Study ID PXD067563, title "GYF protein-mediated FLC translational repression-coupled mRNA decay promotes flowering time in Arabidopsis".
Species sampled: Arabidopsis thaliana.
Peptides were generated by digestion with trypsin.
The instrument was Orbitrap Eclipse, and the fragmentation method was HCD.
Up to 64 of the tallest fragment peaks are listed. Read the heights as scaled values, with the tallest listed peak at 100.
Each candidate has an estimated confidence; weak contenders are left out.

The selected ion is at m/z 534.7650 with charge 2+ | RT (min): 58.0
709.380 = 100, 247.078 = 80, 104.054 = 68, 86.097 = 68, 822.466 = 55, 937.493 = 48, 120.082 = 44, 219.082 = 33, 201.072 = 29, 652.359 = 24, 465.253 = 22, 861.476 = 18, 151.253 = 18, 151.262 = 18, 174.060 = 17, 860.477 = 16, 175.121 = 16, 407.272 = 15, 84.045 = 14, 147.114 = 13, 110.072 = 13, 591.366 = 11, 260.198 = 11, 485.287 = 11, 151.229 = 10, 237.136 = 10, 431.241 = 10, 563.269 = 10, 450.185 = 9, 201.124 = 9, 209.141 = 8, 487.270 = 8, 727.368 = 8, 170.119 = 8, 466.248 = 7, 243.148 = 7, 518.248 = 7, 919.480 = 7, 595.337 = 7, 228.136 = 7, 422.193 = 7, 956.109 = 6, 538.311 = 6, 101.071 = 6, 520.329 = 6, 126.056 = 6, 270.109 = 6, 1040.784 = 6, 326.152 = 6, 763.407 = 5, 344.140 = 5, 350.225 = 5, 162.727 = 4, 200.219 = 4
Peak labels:
m/z 86.097: imm L/I
m/z 104.054: imm M
m/z 120.082: imm F
m/z 147.114: y1
m/z 219.082: a2
m/z 228.136: internal LGG
m/z 247.078: b2
m/z 260.198: y2
m/z 407.272: y3
m/z 538.311: y4
m/z 595.337: y5
m/z 652.359: y6
m/z 709.380: y7
m/z 822.466: y8
m/z 919.480: y9-H2O
m/z 937.493: y9
Proposed sequence: MDLGGGMFLK - 99%
Mods: none
Molecular formula: C47H77N11O13S2
Error: +1.0 ppm
Matched intensity: 60%
Cleavages seen: 9 of 9
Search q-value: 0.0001